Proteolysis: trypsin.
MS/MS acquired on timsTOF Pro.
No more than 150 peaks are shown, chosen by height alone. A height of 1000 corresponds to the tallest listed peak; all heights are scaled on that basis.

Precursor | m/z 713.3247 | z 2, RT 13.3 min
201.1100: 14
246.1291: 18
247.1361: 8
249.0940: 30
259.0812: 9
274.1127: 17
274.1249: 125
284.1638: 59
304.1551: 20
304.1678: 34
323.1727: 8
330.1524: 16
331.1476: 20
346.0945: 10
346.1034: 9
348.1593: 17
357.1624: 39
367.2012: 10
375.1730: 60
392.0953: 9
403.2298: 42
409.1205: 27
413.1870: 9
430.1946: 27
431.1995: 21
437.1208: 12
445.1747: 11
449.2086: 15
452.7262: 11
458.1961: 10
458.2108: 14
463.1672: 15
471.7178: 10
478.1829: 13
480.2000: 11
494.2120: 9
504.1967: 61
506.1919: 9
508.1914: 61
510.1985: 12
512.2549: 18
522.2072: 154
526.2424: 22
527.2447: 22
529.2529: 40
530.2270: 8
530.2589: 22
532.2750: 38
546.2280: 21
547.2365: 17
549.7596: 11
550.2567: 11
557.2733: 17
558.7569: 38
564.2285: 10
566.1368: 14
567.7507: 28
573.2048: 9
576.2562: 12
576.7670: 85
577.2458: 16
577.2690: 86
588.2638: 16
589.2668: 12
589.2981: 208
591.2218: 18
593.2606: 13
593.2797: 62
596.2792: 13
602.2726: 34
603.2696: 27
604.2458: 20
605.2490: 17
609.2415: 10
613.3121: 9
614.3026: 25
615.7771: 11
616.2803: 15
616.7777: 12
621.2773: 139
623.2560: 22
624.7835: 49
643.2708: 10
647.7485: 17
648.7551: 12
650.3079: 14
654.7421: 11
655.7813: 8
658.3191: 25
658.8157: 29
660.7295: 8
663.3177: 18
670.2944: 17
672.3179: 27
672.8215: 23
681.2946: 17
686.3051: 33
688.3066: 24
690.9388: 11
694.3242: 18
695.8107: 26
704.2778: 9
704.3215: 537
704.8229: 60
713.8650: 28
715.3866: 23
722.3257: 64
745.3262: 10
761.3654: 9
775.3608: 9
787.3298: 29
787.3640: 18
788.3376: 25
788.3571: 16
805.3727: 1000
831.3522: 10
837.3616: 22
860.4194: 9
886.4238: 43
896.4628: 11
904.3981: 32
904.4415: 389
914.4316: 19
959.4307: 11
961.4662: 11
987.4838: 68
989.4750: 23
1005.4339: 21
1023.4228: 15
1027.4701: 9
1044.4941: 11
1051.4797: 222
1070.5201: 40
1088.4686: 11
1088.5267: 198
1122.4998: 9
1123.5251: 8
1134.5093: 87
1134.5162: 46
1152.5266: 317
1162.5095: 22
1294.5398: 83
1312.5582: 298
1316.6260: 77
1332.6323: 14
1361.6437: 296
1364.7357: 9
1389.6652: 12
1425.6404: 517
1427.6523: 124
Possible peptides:
  LC(+57.02)TM(+15.99)VTDGEVER	firm
Modified residues: carbamidomethylation on C2 and oxidation on M4
Cleavages seen: 9 of 11
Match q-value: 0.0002
Neutral mass: 1424.635 Da
Order not shown by the fragments: V10-R12
Peak annotations: 403.2298 is y3 +VER | 532.2750 is y4 +E | 589.2981 is y5 +G | 704.3215 is y6 +D | 805.3727 is y7 +T | 904.4415 is y8 +V | 452.7262 is y8²⁺ | 1051.4797 is y9 +M(+15.99) | 526.2424 is y9²⁺ | 1152.5266 is y10 +T | 576.7670 is y10²⁺ | 1312.5582 is y11 +C(+57.02) | 274.1249 is b2 +LC(+57.02) | 375.1730 is b3 +T | 522.2072 is b4 +M(+15.99) | 621.2773 is b5 +V | 722.3257 is b6 +T | 1023.4228 is b9 +DGE | 787.3640 is y7-H2O | 886.4238 is y8-H2O | 987.4838 is y9-CH4SO | 1088.5267 is y10-CH4SO | 1134.5093 is y10-H2O | 1294.5398 is y11-H2O | 357.1624 is b3-H2O | 458.2108 is b4-CH4SO | 504.1967 is b4-H2O | 246.1291 is a2 | 494.2120 is a4 | 593.2797 is a5 | 1425.6404 is parent | 249.0940 is internal TM(+15.99) | 330.1524 is internal TM(+15.99)V-H2O | 348.1593 is internal TM(+15.99)V | 409.1205 is internal C(+57.02)TM(+15.99) | 449.2086 is internal TM(+15.99)VT | 508.1914 is internal C(+57.02)TM(+15.99)V | 577.2690 is y10²⁺ M+1